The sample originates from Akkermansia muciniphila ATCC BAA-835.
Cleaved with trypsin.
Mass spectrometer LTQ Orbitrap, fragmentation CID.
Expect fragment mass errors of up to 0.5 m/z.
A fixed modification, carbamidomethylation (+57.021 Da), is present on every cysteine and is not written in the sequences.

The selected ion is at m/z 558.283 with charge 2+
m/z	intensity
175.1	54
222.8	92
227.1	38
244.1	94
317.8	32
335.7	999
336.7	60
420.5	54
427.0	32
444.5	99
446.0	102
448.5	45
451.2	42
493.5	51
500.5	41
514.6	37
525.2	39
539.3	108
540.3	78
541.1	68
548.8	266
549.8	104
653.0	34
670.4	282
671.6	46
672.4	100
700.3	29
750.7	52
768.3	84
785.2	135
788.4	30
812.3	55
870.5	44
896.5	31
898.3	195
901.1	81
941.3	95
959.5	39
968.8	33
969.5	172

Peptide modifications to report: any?
Modifications to report: none.

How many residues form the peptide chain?
A total of 9 residues.

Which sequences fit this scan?
AMQDPELRR - 85%

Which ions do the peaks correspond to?
335.7 = y5^2; 670.4 = y5; 785.2 = b7 or y6; 446.0 = b4; 444.5 = y3; 941.3 = b8; 768.3 = b7-NH3 or y6-NH3; 525.2 = b5-H2O; 896.5 = y7-NH3